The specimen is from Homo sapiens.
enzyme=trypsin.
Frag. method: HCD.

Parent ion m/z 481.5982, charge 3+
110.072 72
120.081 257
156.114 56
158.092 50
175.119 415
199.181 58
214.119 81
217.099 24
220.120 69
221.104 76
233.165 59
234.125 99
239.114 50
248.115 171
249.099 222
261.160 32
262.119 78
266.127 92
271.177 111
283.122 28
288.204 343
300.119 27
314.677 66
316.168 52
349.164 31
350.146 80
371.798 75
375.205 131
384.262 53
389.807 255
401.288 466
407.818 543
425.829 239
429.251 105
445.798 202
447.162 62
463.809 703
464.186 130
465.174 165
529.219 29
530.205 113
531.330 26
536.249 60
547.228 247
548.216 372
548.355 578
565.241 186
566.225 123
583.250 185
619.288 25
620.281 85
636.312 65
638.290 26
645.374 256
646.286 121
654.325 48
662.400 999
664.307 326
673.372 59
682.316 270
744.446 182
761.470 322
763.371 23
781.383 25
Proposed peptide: QHTDTVVNFLIR (prob. 0.99)
Mods: none | Monoisotopic mass: 1441.7678 Da | Share of listed intensity explained: 65% | Species: Homo sapiens | Measured neutral mass: 1441.773 Da
What each peak is: 175.119 y_1 +R, 288.204 y_2 +I, 401.288 y_3 +L, 548.355 y_4 +F, 662.400 y_5 +N, 761.470 y_6 +V, 266.127 b_2 +QH, 583.250 b_5 +TDT, 682.316 b_6 +V, 781.383 b_7 +V, 158.092 y_1-NH3, 271.177 y_2-NH3, 384.262 y_3-NH3, 531.330 y_4-NH3, 645.374 y_5-NH3, 744.446 y_6-NH3, 248.115 b_2-H2O, 249.099 b_2-NH3, 349.164 b_3-H2O, 350.146 b_3-NH3, 464.186 b_4-H2O, 465.174 b_4-NH3, 565.241 b_5-H2O, 566.225 b_5-NH3, 283.122 b_5-H2O^2+, 664.307 b_6-H2O, 763.371 b_7-H2O, 654.325 a_6, 214.119 internal VN, 221.104 internal HT-H2O, 233.165 internal FL-CO, 234.125 internal NF-CO, 239.114 internal HT, 261.160 internal FL, 262.119 internal NF, 375.205 internal NFL, 110.072 imm H, 120.081 imm F